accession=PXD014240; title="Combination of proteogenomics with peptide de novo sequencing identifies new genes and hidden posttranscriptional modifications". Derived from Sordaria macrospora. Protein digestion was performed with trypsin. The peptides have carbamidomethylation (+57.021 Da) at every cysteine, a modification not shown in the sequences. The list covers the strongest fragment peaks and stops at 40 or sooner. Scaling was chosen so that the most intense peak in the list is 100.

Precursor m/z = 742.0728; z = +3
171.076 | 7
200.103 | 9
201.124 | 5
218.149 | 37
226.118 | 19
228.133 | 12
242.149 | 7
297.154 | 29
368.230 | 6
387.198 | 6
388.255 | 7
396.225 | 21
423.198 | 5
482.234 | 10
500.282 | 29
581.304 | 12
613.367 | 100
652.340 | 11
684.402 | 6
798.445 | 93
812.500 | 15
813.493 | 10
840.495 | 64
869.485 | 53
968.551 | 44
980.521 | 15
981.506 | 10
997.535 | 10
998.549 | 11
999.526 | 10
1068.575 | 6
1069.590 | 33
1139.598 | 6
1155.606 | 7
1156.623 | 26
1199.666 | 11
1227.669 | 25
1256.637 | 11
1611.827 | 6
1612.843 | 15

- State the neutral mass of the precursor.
  From (m/z − 1.00728) × 3 we get 2223.197 Da.

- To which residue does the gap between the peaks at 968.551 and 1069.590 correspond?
  The distance between the peaks is 101.039, which fits the residue mass of threonine (T), 101.048.

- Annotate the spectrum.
  218.149 -> y2, 388.255 -> y4, 684.402 -> y7, 798.445 -> y9, 869.485 -> y10, 997.535 -> y11, 1068.575 -> y12, 1155.606 -> y13, 387.198 -> b3, 500.282 -> b4, 613.367 -> b5, 840.495 -> b7, 968.551 -> b8, 1069.590 -> b9, 1156.623 -> b10, 1227.669 -> b11, 1611.827 -> b16, 201.124 -> y2-NH3, 980.521 -> y11-NH3, 1139.598 -> b10-NH3, 812.500 -> a7, 1199.666 -> a11, 200.103 -> int AQ, 226.118 -> int PQ, 228.133 -> int QV, 242.149 -> int IQ, 297.154 -> int APQ, 396.225 -> int PQAV

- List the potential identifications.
  RTEIIQVQTSAQAGGAPQAVKA (confidence 99%)

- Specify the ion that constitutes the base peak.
  Identity of m/z 613.367: b5 - the first 5 residues (RTEII), charge 1+.

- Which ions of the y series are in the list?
  y2, y4, y7, y9, y10, y11, y12 and y13.

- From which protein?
  Prefoldin subunit 6 (SMACR_07469, A0A8S8ZHB4), residues 105 to 126.